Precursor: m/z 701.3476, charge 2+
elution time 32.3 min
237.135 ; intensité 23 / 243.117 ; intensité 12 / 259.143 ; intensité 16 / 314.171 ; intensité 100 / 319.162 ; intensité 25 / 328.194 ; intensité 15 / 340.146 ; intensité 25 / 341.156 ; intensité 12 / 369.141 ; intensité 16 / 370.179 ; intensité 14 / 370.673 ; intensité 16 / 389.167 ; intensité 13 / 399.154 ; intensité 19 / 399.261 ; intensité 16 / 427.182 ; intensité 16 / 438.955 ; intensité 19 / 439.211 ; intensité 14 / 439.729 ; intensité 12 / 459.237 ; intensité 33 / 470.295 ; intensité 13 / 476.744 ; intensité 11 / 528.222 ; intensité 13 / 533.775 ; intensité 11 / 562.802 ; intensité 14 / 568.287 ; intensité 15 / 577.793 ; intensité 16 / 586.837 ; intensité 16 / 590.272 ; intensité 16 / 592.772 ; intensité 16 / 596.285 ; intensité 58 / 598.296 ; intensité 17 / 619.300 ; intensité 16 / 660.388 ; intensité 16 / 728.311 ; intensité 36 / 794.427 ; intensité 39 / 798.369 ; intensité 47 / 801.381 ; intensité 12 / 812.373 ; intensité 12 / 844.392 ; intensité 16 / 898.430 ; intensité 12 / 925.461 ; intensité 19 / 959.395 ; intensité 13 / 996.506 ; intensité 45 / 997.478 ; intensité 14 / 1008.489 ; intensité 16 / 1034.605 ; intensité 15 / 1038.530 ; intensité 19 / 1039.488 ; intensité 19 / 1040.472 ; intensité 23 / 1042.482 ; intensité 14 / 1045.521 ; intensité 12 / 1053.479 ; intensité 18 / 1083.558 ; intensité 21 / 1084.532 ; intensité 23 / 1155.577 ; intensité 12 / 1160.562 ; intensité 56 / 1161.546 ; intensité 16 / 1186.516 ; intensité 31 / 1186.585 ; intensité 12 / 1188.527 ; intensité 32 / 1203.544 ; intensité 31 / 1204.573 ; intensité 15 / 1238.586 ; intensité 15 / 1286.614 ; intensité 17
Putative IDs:
  VVDLMVHMASK[Carbamyl]E | fairly confident, 90%
Modifications: carbamylation on K11 | Molecular formula: C59H100N16O19S2 | Calculated monoisotopic mass: 1400.6792 Da | Explained intensity: 30% | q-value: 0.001 | Observed mass: 1400.681 Da | Order not fixed by the main ion series: L4-M5, V6-H7, K11-E12
Peaks accounted for: [(314.171, "b3"), (996.506, "b9"), (794.427, "b7"), (728.311, "y6-NH3"), (1186.516, "y10-NH3"), (1203.544, "y10"), (319.162, "y2"), (340.146, "internal-HMA"), (925.461, "b8"), (619.300, "b11-NH3++"), (844.392, "y7"), (439.211, "internal-VHMA"), (389.167, "y3-NH3")]

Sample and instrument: The sample was prepared from Ovis aries. The protease here was trypsin. The mass spectrometer was timsTOF Pro.